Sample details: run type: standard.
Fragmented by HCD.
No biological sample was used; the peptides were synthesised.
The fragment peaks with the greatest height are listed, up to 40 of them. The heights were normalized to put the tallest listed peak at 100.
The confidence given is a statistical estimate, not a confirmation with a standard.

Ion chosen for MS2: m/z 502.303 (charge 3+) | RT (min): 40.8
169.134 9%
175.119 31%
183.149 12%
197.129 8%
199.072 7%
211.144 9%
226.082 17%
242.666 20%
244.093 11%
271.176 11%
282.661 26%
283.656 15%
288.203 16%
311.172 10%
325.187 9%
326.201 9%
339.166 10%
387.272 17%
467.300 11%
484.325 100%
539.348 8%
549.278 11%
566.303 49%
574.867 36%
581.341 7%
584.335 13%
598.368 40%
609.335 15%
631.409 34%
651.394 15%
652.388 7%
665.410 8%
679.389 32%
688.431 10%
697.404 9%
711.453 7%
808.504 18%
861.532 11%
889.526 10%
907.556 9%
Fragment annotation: 175.119 (y1 +R) | 288.203 (y2 +L) | 387.272 (y3 +V) | 484.325 (y4 +P) | 242.666 (y4^2) | 598.368 (y5 +N) | 711.453 (y6 +L) | 808.504 (y7 +P) | 539.348 (y9^2 +RI) | 574.867 (y10^2 +A) | 631.409 (y11^2 +L) | 688.431 (y12^2 +N) | 244.093 (b2 +EN) | 697.404 (b6) | 271.176 (y2-NH3) | 467.300 (y4-NH3) | 581.341 (y5-NH3) | 226.082 (b2-H2O) | 339.166 (b3-H2O) | 566.303 (b5-H2O) | 283.656 (b5-H2O^2) | 679.389 (b6-H2O) | 889.526 (b8-H2O) | 169.134 (internal PV-CO) | 183.149 (internal IP-CO) | 197.129 (internal PV) | 211.144 (internal IP) | 311.172 (internal NPV) | 325.187 (internal PLN)
Ranking:
1. ENLARIPLNPVLR, probability 0.99
Theoretical neutral mass: 1503.8885 Da
Explained intensity: 81%
Residues whose order the peaks leave open: R5-I6